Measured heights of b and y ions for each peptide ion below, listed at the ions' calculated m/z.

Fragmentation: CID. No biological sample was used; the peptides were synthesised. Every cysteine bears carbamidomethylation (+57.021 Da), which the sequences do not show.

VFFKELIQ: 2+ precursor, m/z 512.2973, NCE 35
	147.08 (6) y1
	247.14 (32) b2
	260.16 (18) y2
	261.66 (1) b4^2+
	389.23 (2) y6^2+
	394.21 (5) b3
	439.26 (3) b7^2+
	462.76 (6) y7^2+
	502.29 (2) y4
	630.38 (11) y5
	651.35 (2) b5
	764.43 (28) b6
	777.45 (100) y6
	877.52 (73) b7
	924.52 (3) y7

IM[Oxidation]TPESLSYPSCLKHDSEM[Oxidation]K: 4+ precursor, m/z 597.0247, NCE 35
	261.13 (2) b2
	294.15 (1) y2
	362.17 (2) b3
	449.87 (19) y11^3+
	504.23 (8) y12^3+
	510.22 (9) y4
	533.24 (11) y13^3+
	570.93 (7) y14^3+
	582.26 (10) y9^2+
	587.62 (12) b15^3+
	588.27 (12) b5
	625.78 (4) y10^2+
	642.96 (4) y16^3+
	674.31 (100) y11^2+
	675.30 (33) b6
	697.98 (3) b18^3+
	708.99 (14) y18^3+
	747.00 (2) b19^3+
	755.84 (22) y12^2+
	758.00 (4) y19^3+
	762.31 (2) y6
	788.39 (6) b7
	799.35 (44) y13^2+
	812.39 (8) b14^2+
	855.89 (2) y14^2+
	875.42 (3) b8
	899.41 (2) y15^2+
	1038.48 (2) b9

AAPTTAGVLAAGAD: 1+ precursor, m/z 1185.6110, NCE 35
	442.23 (2) b5
	669.36 (15) b8
	673.35 (3) y8
	744.39 (5) y9
	782.44 (38) b9
	845.44 (4) y10
	853.48 (61) b10
	924.51 (74) b11
	981.54 (44) b12
	1043.54 (47) y12
	1052.57 (100) b13
	1114.57 (2) y13

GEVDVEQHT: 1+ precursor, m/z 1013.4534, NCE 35
	385.18 (5) y3
	401.17 (3) b4
	500.24 (6) b5
	514.23 (11) y4
	613.29 (20) y5
	629.28 (7) b6
	728.32 (11) y6
	757.34 (13) b7
	827.39 (15) y7
	894.40 (100) b8

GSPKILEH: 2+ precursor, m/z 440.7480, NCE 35
	156.08 (28) y1
	185.61 (7) b4^2+
	242.11 (34) b3
	285.12 (52) y2
	363.21 (100) b7^2+
	368.72 (10) y6^2+
	370.21 (7) b4
	398.20 (83) y3
	412.24 (90) y7^2+
	483.29 (52) b5
	511.29 (7) y4
	596.38 (52) b6
	639.38 (3) y5
	725.42 (24) b7